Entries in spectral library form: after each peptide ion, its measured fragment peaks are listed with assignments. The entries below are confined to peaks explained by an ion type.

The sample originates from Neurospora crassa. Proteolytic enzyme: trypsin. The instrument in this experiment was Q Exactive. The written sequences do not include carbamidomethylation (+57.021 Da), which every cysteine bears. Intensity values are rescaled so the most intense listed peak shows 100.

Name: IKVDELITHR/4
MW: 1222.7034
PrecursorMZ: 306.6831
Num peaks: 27
102.055 5 imm. E
110.072 16 imm. H
112.087 6 imm. R-NH3
156.593 7 y2^2+
158.093 11 y1-NH3
175.119 100 y1
207.116 10 y3^2+
255.144 11 y4-NH3^2+
263.658 5 y4^2+
294.168 3 y2-H2O
295.152 3 y2-NH3
312.179 24 y2
343.198 9 internal-KVD
344.145 7 internal-VDE
358.161 8 internal-DEL
395.216 4 y3-H2O
396.198 6 y3-NH3
413.225 98 y3
472.237 7 internal-KVDE
516.293 2 b9-H2O^2+
526.308 32 y4
557.326 10 a5
567.310 3 b5-H2O
568.301 3 b5-NH3
585.326 11 b5
639.389 7 y5
883.454 5 y7
Confidence: 99%

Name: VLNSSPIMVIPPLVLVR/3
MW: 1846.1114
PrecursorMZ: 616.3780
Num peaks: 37
104.053 14 imm. M
175.119 17 y1
183.149 15 internal-PI-CO
185.165 18 a2
211.144 16 internal-PI
213.159 11 b2
228.134 3 internal-LN
231.117 3 internal-MV
308.196 3 internal-IPP
310.212 7 internal-VIP
327.203 3 b3
342.185 8 internal-PIM
348.742 13 y6^2+
387.272 3 y3
397.268 31 y7^2+
407.267 6 internal-VIPP
423.296 3 internal-PLVL
441.253 10 internal-PIMV
483.256 4 b5-H2O
486.340 8 y4
501.265 3 b5
520.350 6 internal-PPLVL
580.299 3 b6-H2O
598.327 5 b6
599.420 7 y5
619.413 4 internal-PPLVLV
694.380 3 b7-NH3
696.476 32 y6
711.408 9 b7
776.505 7 y7-NH3
793.528 100 y7
824.426 2 b8-H2O
825.423 6 b8-NH3
842.440 5 b8
906.621 7 y8
923.501 8 b9-H2O
1005.676 4 y9
Confidence: 99%

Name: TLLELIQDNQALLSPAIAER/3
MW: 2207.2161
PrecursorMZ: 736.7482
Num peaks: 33
101.071 22 imm. Q
141.102 10 internal-PA-CO
157.133 12 internal-AL-CO
169.097 20 internal-PA
175.119 40 y1
185.129 14 internal-AL
187.144 100 a2
199.180 21 internal-LL-CO
201.123 43 internal-LS
215.139 90 b2
227.175 18 internal-LL
230.079 19 internal-DN
242.150 11 internal-IQ
243.133 38 internal-LE
256.129 10 internal-SPA
328.223 22 b3
328.690 22 y6^2+
353.219 10 internal-PAIA
356.218 25 internal-LLE
358.135 15 internal-QDN
375.198 15 y3
439.255 18 b4-H2O
457.266 26 b4
488.285 15 y4
552.340 18 b5-H2O
559.321 17 y5
570.351 27 b5
656.372 94 y6
683.439 14 b6
743.404 96 y7
856.490 76 y8
969.573 42 y9
1040.609 23 y10
Confidence: 99%

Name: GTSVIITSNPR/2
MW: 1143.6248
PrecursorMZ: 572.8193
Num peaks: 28
112.087 3 imm. R-NH3
131.081 7 a2
141.066 6 b2-H2O
159.076 10 b2
159.113 15 internal-SV-CO
175.119 16 y1
185.165 7 internal-VI-CO
187.107 7 internal-SV
187.143 6 internal-IT-CO
199.180 7 internal-II-CO
213.159 3 internal-VI
215.139 4 internal-IT
227.175 2 internal-II
228.098 35 b3-H2O
246.108 5 b3
255.145 31 y2-NH3
272.172 21 y2
317.181 8 a4
327.166 25 b4-H2O
345.177 10 b4
369.187 7 y3-NH3
386.212 5 y3
440.249 5 b5-H2O
473.246 18 y4
687.377 100 y6
800.460 74 y7
899.527 9 y8
986.555 8 y9
Confidence: 99%

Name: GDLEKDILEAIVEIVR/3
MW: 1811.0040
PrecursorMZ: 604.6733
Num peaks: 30
102.055 24 imm. E
112.087 6 imm. R-NH3
157.133 19 internal-AI-CO
158.091 5 y1-NH3
175.119 53 y1
185.128 5 internal-AI
185.165 20 internal-IV-CO
199.181 6 internal-IL-CO
201.123 20 internal-DL-CO
213.158 6 internal-IV
215.140 16 internal-LE-CO
227.174 6 internal-IL
229.118 9 internal-DL
243.132 13 internal-LE
257.161 8 y2-NH3
274.186 15 y2
286.140 9 b3
342.203 5 internal-DIL
387.272 33 y3
516.314 60 y4
615.382 100 y5
640.287 5 b6-H2O
658.301 22 b6
728.468 30 y6
771.385 21 b7
799.506 26 y7
884.466 17 b8
928.534 17 y8
1013.508 9 b9
1084.538 9 b10
Confidence: 99%